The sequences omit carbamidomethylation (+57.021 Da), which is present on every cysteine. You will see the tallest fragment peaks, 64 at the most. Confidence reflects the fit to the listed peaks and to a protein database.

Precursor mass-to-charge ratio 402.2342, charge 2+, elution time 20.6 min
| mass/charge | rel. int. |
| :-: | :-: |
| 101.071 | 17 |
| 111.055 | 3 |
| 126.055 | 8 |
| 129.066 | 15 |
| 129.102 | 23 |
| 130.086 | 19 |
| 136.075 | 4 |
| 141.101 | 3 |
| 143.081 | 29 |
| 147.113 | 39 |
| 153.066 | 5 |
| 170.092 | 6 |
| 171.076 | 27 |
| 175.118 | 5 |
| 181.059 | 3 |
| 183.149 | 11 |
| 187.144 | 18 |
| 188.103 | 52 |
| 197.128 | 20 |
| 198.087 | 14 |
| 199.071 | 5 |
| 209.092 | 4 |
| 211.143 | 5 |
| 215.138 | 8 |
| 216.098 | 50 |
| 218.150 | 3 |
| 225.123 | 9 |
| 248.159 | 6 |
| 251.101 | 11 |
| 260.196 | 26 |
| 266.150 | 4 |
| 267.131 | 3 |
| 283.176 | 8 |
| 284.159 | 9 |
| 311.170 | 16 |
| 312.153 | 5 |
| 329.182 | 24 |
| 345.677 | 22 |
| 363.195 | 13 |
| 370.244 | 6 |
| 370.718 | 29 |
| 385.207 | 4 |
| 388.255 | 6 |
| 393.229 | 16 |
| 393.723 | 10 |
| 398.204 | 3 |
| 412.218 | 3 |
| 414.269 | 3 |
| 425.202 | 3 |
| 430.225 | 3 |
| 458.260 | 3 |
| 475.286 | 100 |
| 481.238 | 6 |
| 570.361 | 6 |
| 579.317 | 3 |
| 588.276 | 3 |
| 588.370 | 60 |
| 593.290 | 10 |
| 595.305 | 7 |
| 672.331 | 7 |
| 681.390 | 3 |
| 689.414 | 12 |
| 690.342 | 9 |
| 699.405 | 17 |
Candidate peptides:
1) NTLSQIK 0.75
2) NTISQIK 0.20
Marked peaks, assuming the first: 101.07 is imm Q, 129.10 is y1-H2O, 130.09 is y1-NH3, 147.11 is y1, 187.14 is internal TL-CO, 188.10 is a2, 197.13 is internal TL-H2O, 198.09 is b2-H2O, 199.07 is b2-NH3, 215.14 is internal TL, 216.10 is b2, 260.20 is y2, 311.17 is b3-H2O, 312.15 is b3-NH3, 329.18 is b3, 370.24 is y3-H2O, 388.26 is y3, 393.23 is prec-H2O^2+, 393.72 is prec-NH3^2+, 398.20 is b4-H2O, 458.26 is y4-NH3, 475.29 is y4, 570.36 is y5-H2O, 588.37 is y5, 689.41 is y6

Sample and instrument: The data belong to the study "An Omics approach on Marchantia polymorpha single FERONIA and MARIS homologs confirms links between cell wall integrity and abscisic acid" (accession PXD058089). The specimen is from Marchantia polymorpha. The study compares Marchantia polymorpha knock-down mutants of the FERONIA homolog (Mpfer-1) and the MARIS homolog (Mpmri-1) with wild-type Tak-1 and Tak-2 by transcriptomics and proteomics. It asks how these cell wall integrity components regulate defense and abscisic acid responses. Experimental condition: run type: fraction series; material: thallus with rhizoids; pooled conditions: Tak-1, Tak-2, Mpfer-1, Mpmri-1; extract: strong cation exchange fractionation; fraction: SCX fraction 5. The proteins underwent trypsin digestion. Instrument: Q Exactive Plus (fragmentation by HCD).